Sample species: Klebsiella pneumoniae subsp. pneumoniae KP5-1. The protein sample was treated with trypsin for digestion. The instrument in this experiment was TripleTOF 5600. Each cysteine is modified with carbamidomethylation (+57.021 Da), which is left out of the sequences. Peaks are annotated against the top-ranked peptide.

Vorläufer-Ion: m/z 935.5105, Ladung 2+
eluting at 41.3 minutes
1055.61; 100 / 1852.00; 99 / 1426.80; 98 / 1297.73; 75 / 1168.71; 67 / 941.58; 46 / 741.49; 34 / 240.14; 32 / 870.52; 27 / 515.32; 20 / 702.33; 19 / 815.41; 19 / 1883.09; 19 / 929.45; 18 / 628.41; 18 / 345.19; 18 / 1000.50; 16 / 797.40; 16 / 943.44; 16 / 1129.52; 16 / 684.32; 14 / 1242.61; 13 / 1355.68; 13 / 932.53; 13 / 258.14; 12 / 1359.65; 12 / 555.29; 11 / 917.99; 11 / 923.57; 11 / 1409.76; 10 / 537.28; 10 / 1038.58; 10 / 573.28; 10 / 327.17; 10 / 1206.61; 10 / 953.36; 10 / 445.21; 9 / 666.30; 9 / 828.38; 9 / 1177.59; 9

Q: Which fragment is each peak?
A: y9 at 1055.61, y12 at 1426.80, y11 at 1297.73, y10 at 1168.71, y8 at 941.58, y6 at 741.49, b2-H2O at 240.14, y7 at 870.52, y4 at 515.32, b6 at 702.33, b7 at 815.41, b8 at 929.45, y5 at 628.41, b3 at 345.19, b9 at 1000.50, b7-H2O at 797.40, b10 at 1129.52, b6-H2O at 684.32, b11 at 1242.61, b12 at 1355.68, b2 at 258.14, b5-H2O at 555.29, y8-H2O at 923.57, y12-NH3 at 1409.76, y9-NH3 at 1038.58, b5 at 573.28, b3-H2O at 327.17

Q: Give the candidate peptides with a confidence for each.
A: EKSVEELNAELLNLLR 99%

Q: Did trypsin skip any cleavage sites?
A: Missed sites: 1, after K2.